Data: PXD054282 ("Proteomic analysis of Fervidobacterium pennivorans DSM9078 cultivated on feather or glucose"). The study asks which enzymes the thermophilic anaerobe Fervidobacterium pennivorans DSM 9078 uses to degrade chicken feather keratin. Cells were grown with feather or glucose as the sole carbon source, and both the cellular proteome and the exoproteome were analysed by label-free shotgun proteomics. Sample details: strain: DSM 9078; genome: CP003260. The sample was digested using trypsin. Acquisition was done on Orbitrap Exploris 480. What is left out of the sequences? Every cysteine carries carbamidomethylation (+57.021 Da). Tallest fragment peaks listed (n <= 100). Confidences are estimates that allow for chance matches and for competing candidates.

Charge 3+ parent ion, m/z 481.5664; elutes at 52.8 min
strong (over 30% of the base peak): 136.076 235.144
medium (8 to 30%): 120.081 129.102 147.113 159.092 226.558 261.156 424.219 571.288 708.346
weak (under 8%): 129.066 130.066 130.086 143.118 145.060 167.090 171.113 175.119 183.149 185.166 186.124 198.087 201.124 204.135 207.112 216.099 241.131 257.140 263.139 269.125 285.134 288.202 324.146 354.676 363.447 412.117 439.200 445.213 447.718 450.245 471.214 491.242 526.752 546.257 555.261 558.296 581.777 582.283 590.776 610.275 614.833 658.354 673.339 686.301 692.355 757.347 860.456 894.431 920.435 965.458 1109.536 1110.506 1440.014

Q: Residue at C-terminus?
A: K, lysine.

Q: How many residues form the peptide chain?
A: The peptide has 13 residues.

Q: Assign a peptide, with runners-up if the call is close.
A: {"YVAGSAWHFYGGK": "99%"}

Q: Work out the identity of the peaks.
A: 147.113 y1 +K | 204.135 y2 +G | 261.156 y3 +G | 424.219 y4 +Y | 571.288 y5 +F | 708.346 y6 +H | 354.676 y6^2 | 894.431 y7 +W | 447.718 y7^2 | 965.458 y8 +A | 526.752 y9^2 +S | 555.261 y10^2 +G | 590.776 y11^2 +A | 263.139 b2 +YV | 129.102 y1-18 | 130.086 y1-17 | 186.124 y2-18 | 439.200 y7-17^2 | 546.257 y10-18^2 | 581.777 y11-18^2 | 235.144 a2 | 129.066 AG internal | 143.118 VA-28 internal | 145.060 GS internal | 171.113 VA internal | 198.087 AGS-18 internal | 216.099 AGS internal | 257.140 HF-28 internal | 285.134 HF internal | 324.146 WH internal | 471.214 WHF internal | 120.081 immonium F | 136.076 immonium Y | 159.092 immonium W | 582.283 y11-18^2 M+1

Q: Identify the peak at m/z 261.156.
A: That peak, m/z 261.156, is y3: the last 3 residues (GGK), charge 1+.

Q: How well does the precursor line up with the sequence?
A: Referenced to the computed m/z of 481.5666, the error is -0.4 ppm.